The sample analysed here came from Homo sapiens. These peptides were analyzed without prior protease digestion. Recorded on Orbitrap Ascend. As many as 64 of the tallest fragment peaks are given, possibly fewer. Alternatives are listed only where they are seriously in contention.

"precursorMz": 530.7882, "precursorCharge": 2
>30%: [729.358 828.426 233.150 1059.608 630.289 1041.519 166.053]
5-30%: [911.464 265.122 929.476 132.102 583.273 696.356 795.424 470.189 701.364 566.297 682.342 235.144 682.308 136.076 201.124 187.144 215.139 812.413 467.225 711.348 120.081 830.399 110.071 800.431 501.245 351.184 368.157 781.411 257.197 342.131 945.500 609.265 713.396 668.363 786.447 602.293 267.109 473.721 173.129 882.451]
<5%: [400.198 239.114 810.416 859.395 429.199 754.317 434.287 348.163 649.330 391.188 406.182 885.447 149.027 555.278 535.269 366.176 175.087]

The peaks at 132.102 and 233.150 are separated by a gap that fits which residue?
gap=101.048; residue=threonine (T); residue mass=101.048

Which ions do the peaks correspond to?
* 132.102 = y1
* 233.150 = y2
* 501.245 = b4
* 630.289 = b5
* 729.358 = b6
* 828.426 = b7
* 929.476 = b8
* 215.139 = y2-H2O
* 711.348 = b6-H2O
* 810.416 = b7-H2O
* 911.464 = b8-H2O
* 235.144 = a2
* 602.293 = a5
* 701.364 = a6
* 800.431 = a7
* 173.129 = int(VT-CO)
* 201.124 = int(VT)
* 239.114 = int(TH)
* 267.109 = int(HE)
* 366.176 = int(HEV)
* 368.157 = int(THE)
* 467.225 = int(THEV)
* 110.071 = Imm-H
* 136.076 = Imm-Y

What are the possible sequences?
1. VYTHEVVTL: confident

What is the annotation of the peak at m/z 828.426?
m/z: 828.426 | Ion: b7 | Description: the first 7 residues (VYTHEVV), charge 1+

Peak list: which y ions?
y1 and y2.

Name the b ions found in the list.
b4, b5, b6, b7 and b8.

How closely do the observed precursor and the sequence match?
The deviation from the calculated m/z of 530.7873 is +1.7 ppm.